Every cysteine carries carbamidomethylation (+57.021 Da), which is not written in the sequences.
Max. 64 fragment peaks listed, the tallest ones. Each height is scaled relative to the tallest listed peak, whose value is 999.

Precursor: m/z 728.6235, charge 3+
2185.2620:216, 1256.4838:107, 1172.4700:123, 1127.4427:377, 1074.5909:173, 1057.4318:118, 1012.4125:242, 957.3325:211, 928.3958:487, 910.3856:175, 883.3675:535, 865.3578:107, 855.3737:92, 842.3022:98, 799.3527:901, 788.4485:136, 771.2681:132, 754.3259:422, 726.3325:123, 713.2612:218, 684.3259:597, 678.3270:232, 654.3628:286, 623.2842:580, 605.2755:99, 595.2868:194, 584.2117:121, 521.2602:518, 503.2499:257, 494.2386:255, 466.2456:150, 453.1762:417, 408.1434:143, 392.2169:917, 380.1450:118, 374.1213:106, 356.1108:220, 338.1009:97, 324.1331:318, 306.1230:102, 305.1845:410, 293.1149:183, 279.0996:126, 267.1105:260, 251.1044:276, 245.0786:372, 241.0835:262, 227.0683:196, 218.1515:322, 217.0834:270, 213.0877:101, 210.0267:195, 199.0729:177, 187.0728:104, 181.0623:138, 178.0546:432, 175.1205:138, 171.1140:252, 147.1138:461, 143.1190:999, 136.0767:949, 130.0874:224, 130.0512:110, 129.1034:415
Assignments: 129.1034 = y1-H2O | 130.0874 = y1-NH3 | 136.0767 = imm(Y) | 143.1190 = a2 | 147.1138 = y1 | 171.1140 = b2 | 187.0728 = int GE | 199.0729 = int ES-H2O | 217.0834 = int ES | 218.1515 = y2 | 227.0683 = int ED-H2O | 245.0786 = int ED | 251.1044 = int DY-CO | 267.1105 = int EH | 279.0996 = int DY | 293.1149 = int YE | 305.1845 = y3 | 306.1230 = int GEH-H2O | 324.1331 = int GEH | 356.1108 = int EED-H2O | 374.1213 = int EED | 380.1450 = int YES | 392.2169 = y4 | 408.1434 = int EDY | 453.1762 = int GEHE | 466.2456 = a5 | 494.2386 = b5 | 503.2499 = y5-H2O | 521.2602 = y5 | 595.2868 = a6 | 605.2755 = b6-H2O | 623.2842 = b6 | 684.3259 = y6 | 726.3325 = a7 | 754.3259 = b7 | 799.3527 = y7 | 855.3737 = a8 | 865.3578 = b8-H2O | 883.3675 = b8 | 910.3856 = y8-H2O | 928.3958 = y8 | 1012.4125 = b9 | 1057.4318 = y9 | 1127.4427 = b10 | 1172.4700 = y10 | 1256.4838 = b11
Peptide: GLGEHEMEEDEEDYESSAK 0.99
Error: +0.1 ppm | Matched intensity: 82% | Cleavages seen: 15 of 18 | From protein: Leucyl-cystinyl aminopeptidase (LNPEP, Q9UIQ6) | Neutral mass: 2182.849 Da | Order not fixed by the main ion series: G1-L2, G3-H5

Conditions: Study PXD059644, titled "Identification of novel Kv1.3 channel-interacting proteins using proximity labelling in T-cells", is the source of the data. The analysed material came from Homo sapiens. Experimental condition: strain: Jurkat clone E6-1; material: cells; medium: RPMI-1640 with 10% FBS. The peptides come from proteins digested with trypsin. Measurements were performed with Q Exactive as the instrument. Processing: isotope clusters collapsed and converted to charge 1; other peaks left as measured.